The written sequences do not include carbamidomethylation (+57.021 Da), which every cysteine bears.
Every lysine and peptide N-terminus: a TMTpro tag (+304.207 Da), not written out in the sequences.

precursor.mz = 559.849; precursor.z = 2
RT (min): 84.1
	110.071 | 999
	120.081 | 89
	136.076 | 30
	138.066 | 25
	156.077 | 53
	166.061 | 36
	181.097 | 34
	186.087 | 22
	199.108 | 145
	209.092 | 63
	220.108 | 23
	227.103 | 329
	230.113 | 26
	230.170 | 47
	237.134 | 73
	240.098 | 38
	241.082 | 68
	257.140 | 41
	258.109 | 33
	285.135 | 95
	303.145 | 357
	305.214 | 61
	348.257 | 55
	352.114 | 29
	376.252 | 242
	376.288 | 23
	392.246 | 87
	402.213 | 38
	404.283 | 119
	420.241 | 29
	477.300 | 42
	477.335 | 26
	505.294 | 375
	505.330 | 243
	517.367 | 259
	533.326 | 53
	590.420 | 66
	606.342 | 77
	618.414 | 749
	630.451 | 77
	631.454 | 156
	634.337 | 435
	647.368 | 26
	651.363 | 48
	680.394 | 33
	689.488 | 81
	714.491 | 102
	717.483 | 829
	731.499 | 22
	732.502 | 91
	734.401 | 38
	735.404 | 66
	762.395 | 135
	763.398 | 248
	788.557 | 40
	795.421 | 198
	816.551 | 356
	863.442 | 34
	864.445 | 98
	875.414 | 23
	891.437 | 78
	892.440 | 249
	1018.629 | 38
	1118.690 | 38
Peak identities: 110.071 [immonium H], 120.081 [immonium F], 237.134 [int(VH)], 285.135 [y2-H2O], 303.145 [y2], 305.214 [cleaved tag], 392.246 [b1], 402.213 [y3], 477.335 [a2], 505.330 [b2], 590.420 [a3], 618.414 [b3], 689.488 [a4], 717.483 [b4], 788.557 [a5], 816.551 [b5], 1118.690 [p]
Likeliest peptide: SLLVVHF (98%)
Elemental formula: C48[13C]7H88N10[15N]2O12
Backbone bonds with an ion: 5 of 6
From protein: Glutaredoxin-3 (Glrx3, Q9JLZ1)
Species: Rattus norvegicus
Specificity: one end was not made by the enzyme
Residues the ladder does not order: H6-F7

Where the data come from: Sampled organism(s): Rattus norvegicus. Recorded for this sample: material: hippocampus; time: young adult (8 weeks old at start); tmt mix: ethanol gavage and water gavage rats; fraction: 16. The peptides result from digestion with trypsin. The peptides were measured on Q Exactive HF.